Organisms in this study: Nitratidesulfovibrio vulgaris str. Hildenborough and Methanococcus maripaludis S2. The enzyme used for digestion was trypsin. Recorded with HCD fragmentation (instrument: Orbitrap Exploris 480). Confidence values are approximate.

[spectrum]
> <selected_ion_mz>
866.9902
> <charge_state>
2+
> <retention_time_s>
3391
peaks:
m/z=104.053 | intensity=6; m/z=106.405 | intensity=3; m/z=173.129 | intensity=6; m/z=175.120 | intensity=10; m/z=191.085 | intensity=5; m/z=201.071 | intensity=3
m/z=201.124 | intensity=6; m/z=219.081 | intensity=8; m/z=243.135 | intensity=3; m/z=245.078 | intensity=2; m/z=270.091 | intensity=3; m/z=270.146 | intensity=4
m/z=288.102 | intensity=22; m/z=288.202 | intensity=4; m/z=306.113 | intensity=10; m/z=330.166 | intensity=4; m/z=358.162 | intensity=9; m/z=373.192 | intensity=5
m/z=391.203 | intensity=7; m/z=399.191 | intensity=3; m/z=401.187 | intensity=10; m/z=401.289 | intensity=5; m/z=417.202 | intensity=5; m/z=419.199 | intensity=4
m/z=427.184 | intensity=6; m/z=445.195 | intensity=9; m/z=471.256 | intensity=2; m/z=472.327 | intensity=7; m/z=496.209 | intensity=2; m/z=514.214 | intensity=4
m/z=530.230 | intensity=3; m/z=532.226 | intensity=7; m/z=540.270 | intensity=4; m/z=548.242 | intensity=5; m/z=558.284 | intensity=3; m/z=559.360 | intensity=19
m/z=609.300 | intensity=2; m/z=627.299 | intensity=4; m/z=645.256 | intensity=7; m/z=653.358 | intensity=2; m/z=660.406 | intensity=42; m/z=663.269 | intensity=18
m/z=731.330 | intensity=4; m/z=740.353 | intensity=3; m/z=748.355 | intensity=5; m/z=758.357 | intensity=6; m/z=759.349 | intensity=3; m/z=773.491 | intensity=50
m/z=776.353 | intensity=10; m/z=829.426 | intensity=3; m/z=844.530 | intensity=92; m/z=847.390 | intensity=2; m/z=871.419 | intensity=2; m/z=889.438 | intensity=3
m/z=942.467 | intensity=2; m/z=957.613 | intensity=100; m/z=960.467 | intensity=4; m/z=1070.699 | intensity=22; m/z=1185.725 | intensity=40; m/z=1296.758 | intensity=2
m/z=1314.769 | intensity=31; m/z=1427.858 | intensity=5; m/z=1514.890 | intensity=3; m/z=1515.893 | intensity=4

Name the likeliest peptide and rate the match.
MSSLEDILALTSALIR
Conf.: almost certain, 99%

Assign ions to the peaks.
* 957.613 = y(9)
* 844.530 = y(8)
* 773.491 = y(7)
* 660.406 = y(6)
* 1185.725 = y(11)
* 1314.769 = y(12)
* 288.102 = b(3)-18
* 1070.699 = y(10)
* 559.360 = y(5)
* 663.269 = b(6)
* 306.113 = b(3)
* 175.120 = y(1)
* 401.187 = b(4)-18
* 776.353 = b(7)
* 445.195 = internal SLED
* 358.162 = internal LED
* 219.081 = b(2)
* 645.256 = b(6)-18
* 472.327 = y(4)
* 391.203 = a(4)
* 201.124 = internal SL
* 104.053 = imm(M)
* 173.129 = internal SL-28
* 417.202 = internal SSLE
* 548.242 = b(5)
* 748.355 = a(7)
* 401.289 = y(3)
* 1427.858 = y(13)
* 191.085 = a(2)
* 419.199 = b(4)
* 288.202 = y(2)
* 1515.893 = y(14) iso1
* 960.467 = b(9)
* 330.166 = internal SLE
* 243.135 = internal LE
* 889.438 = b(8)
* 1514.890 = y(14)
* 201.071 = b(2)-18
* 530.230 = b(5)-18
* 245.078 = internal ED
* 1296.758 = y(12)-18
* 942.467 = b(9)-18
* 871.419 = b(8)-18

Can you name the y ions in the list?
y1, y2, y3, y4, y5, y6, y7, y8, y9, y10, y11, y12, y13 and y14.

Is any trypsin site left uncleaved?
None present.